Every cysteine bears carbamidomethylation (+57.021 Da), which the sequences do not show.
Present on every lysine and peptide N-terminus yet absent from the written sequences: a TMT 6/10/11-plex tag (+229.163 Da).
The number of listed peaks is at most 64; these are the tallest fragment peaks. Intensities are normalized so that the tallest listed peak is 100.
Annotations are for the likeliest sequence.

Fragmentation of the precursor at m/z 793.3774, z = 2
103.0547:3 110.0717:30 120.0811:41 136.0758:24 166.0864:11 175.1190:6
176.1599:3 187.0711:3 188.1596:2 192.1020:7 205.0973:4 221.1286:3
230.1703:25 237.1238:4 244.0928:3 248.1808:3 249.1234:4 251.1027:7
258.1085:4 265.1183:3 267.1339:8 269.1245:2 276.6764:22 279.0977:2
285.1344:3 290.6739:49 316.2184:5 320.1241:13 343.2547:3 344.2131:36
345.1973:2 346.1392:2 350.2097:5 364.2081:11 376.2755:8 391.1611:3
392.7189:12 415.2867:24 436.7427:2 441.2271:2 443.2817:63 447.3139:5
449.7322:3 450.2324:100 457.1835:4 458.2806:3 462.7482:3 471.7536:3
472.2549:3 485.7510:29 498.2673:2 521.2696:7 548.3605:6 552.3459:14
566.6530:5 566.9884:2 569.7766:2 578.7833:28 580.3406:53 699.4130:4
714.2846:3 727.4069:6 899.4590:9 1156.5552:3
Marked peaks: 110.0717 (immonium H), 120.0811 (immonium F), 136.0758 (immonium Y), 166.0864 (y1), 187.0711 (internal DA), 205.0973 (internal FG), 230.1703 (cleaved tag), 237.1238 (internal YT-CO), 244.0928 (internal GDA), 249.1234 (y2-H2O), 251.1027 (internal DY-CO), 258.1085 (internal DAA), 265.1183 (internal YT), 267.1339 (y2), 279.0977 (internal DY), 285.1344 (internal HF), 316.2184 (a1), 320.1241 (internal FGD), 344.2131 (b1), 391.1611 (internal FGDA), 415.2867 (a2), 441.2271 (b6-H2O^2), 443.2817 (b2), 450.2324 (b6^2), 457.1835 (internal HFGD), 485.7510 (b7^2), 521.2696 (b8^2), 552.3459 (a3), 569.7766 (b9-H2O^2), 578.7833 (b9^2), 580.3406 (b3), 699.4130 (a4), 727.4069 (b4), 899.4590 (b6), 1156.5552 (b9)
Proposed peptides:
  NVHFGDAADYTF, probability 0.99
Mods: only the fixed ones; Chemical formula: C70[13C]4H101N16[15N]O22; Precursor mass error: -0.6 ppm; Source protein: Titin (Ttn, A2ASS6); Location: 3035-3046; Taxon: Mus musculus; Precursor neutral mass: 1584.740 Da; Cleavage: one end was not made by the enzyme; Residues whose order the peaks leave open: G5-D6

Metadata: Sampled organism(s): Mus musculus. Sample details: strain: C57BL/6 background; material: tibialis anterior muscle; health: mixed: healthy and Duchenne muscular dystrophy models; time: 80 weeks of age; multiplexed genotypes: wild type, mdx, mdx52 (3 mice each); fraction: IEF fraction 24. Digestion enzyme: trypsin. Fragmentation was carried out by HCD, with Q Exactive as the instrument.